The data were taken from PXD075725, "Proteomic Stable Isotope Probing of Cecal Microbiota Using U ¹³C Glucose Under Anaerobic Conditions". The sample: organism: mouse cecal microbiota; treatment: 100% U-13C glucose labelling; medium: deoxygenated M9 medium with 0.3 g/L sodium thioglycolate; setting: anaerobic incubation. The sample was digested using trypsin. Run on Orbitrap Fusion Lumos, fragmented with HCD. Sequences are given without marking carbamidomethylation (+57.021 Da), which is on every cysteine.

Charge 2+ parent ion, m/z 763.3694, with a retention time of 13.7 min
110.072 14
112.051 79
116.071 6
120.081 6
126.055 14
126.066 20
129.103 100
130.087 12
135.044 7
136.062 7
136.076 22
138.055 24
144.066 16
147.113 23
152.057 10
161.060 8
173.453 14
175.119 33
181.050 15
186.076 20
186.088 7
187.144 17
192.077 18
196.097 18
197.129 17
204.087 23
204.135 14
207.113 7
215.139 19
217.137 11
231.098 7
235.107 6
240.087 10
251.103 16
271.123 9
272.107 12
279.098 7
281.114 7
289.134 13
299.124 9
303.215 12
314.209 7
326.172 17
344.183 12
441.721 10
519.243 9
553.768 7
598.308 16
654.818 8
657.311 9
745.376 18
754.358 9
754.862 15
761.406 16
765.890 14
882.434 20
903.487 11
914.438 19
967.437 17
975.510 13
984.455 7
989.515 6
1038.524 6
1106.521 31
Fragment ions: 110.072: imm. H | 120.081: imm. F | 175.119: y(1) | 217.137: a(2) | 441.721: y(7)²⁺ | 598.308: y(5) | 745.376: y(6) | 754.862: prec-NH3²⁺ | 882.434: y(7) | 1038.524: y(9)
Candidate peptides:
1. MLENGVHFGHQTR	0.90
Modified residues: none | Formula: C65H100N22O19S | Error: -0.9 ppm | Share of listed intensity explained: 15% | Backbone bonds with an ion: 5 of 12 | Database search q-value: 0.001 | Measured neutral mass: 1524.724 Da | Residues whose order the peaks leave open: M1-N4, G5-V6, G9-T12